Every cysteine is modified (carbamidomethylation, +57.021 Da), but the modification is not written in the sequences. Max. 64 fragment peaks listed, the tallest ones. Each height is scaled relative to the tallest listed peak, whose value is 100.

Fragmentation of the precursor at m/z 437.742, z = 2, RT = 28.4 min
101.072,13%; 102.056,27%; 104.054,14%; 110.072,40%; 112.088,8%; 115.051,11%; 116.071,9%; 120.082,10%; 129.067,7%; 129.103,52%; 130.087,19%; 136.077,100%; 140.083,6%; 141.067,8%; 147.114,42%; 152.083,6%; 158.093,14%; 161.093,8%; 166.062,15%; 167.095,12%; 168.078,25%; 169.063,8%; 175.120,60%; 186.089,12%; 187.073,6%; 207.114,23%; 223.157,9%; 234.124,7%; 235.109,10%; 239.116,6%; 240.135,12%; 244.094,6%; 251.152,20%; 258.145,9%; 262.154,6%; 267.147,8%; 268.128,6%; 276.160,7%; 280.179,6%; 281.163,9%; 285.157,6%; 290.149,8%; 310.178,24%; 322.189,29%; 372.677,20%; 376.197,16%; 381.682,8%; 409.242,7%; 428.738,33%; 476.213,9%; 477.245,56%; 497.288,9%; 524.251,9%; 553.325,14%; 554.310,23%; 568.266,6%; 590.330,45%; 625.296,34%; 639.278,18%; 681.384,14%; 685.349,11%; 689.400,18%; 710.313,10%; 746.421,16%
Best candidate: QGVLTNSR
How sure: 0.99
Modified residues: none
Formula: C35H63N13O13
Monoisotopic mass: 873.4668 Da
Cleavages seen: 7 of 7
From protein: 40S ribosomal protein S6 (RpS6, Q5UAN8)
Taxon: Bombyx mori
Neutral mass: 873.469 Da
Residues whose order the peaks leave open: none
Peak annotations:
ion	m/z
a1	101.07
immonium R-NH3	112.09
a2	158.09
b2-H2O	168.08
b2-NH3	169.06
y1	175.12
b2	186.09
y2	262.15
b3-H2O	267.15
b3-NH3	268.13
b3	285.16
y3	376.20
precursor-H2O^2	428.74
y4	477.25
y5	590.33
y6	689.40
y7	746.42

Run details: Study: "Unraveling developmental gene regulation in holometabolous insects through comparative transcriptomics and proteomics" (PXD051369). Sample origin: Bombyx mori. Proteins were cut into peptides with trypsin. Acquisition: HCD on Orbitrap Exploris 480.